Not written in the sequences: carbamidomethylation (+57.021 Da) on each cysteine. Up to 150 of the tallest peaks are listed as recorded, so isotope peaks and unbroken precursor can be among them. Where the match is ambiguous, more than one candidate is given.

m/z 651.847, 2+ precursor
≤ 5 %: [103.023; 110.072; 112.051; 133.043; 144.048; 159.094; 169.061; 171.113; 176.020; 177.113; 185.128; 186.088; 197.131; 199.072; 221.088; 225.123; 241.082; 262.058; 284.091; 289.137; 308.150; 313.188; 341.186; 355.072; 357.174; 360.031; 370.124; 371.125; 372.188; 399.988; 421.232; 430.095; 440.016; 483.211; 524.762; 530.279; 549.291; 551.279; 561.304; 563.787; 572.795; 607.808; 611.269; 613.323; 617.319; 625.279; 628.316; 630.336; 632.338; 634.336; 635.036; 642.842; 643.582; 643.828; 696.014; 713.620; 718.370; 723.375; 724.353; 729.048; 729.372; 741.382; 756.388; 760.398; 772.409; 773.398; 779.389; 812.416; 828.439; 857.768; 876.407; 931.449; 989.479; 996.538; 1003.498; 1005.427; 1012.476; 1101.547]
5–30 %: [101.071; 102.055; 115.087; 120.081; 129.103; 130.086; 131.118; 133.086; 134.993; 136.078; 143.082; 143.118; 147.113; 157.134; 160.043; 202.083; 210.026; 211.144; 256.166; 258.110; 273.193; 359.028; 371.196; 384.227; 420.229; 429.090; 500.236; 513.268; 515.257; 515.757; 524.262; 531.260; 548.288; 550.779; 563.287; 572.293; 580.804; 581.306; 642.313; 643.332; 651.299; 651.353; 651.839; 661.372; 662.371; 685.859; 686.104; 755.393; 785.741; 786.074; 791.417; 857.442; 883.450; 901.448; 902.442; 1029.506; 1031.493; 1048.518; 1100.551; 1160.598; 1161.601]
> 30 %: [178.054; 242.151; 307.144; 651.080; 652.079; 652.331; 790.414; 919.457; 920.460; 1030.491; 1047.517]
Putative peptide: AALQEELQLCK
Confidence: 0.99
Mods: only the fixed ones
Formula: C55H95N15O19S
Calculated monoisotopic mass: 1301.6649 Da
Matched intensity: 57%
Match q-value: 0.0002
Source protein: Fatty acid synthase (FASN, P49327)
Residues: 1132-1142
Taxon: Homo sapiens
Observed mass: 1301.679 Da
Peak assignments: 101.07 imm. Q, 102.06 imm. E, 115.09 a(2), 129.10 y(1)-H2O, 130.09 y(1)-NH3, 133.04 imm. C(cam), 143.08 b(2), 147.11 y(1), 157.13 int(AL-CO), 185.13 int(AL), 242.15 int(LQ), 256.17 b(3), 258.11 int(QE), 307.14 y(2), 308.15 y(2) 13C, 313.19 int(ALQ), 371.20 int(LQE), 384.23 b(4), 420.23 y(3), 421.23 y(3) 13C, 500.24 int(LQEE), 513.27 b(5), 515.26 y(8)-H2O^2, 515.76 y(8)-H2O^2 13C, 524.26 y(8)^2, 524.76 y(8)^2 13C, 530.28 y(4)-H2O, 531.26 y(4)-NH3, 548.29 y(4), 549.29 y(4) 13C, 572.29 y(9)-NH3^2, 572.80 y(9)-NH3^2 13C, 580.80 y(9)^2, 581.31 y(9)^2 13C, 607.81 y(10)-NH3^2, 625.28 b(6)-NH3, 642.31 b(6), 642.84 precursor-H2O^2, 643.33 precursor-NH3^2, 643.83 precursor-NH3^2 13C, 651.84 precursor^2, 661.37 y(5), 662.37 y(5) 13C, 755.39 b(7), 772.41 y(6)-H2O, 790.41 y(6), 791.42 y(6) 13C, 883.45 b(8), 901.45 y(7)-H2O, 919.46 y(7), 920.46 y(7) 13C, 996.54 b(9), 1029.51 y(8)-H2O, 1030.49 y(8)-NH3, 1031.49 y(8)-NH3 13C, 1047.52 y(8), 1048.52 y(8) 13C, 1160.60 y(9), 1161.60 y(9) 13C

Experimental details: This one is from Homo sapiens. The sample: genotype: wild type. Enzyme used for proteolysis: trypsin. Instrument of acquisition: Orbitrap Exploris 480.